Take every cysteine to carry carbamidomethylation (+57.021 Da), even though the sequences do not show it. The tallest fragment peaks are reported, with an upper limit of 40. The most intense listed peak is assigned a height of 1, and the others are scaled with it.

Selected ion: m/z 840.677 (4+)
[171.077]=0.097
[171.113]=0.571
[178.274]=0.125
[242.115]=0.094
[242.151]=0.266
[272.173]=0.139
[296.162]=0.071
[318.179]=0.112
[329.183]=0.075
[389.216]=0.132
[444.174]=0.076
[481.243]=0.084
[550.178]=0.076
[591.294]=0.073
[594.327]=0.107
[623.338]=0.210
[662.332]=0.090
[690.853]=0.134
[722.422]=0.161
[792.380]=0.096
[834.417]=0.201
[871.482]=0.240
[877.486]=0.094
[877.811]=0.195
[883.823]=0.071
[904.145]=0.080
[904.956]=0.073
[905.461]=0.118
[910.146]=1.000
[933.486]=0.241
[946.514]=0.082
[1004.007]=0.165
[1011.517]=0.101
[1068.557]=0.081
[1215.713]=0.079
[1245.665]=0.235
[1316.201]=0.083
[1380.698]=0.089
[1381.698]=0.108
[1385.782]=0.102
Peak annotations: no assignments
Candidate peptides: not identified
Neutral mass: 3358.679 Da

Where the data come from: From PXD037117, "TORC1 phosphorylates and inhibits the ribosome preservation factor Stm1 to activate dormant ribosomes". Species listed for the study: Saccharomyces cerevisiae and Homo sapiens. Recorded for this sample: extract: phosphopeptides (Fe(III)-IMAC enrichment). Data were collected on Orbitrap Fusion Lumos.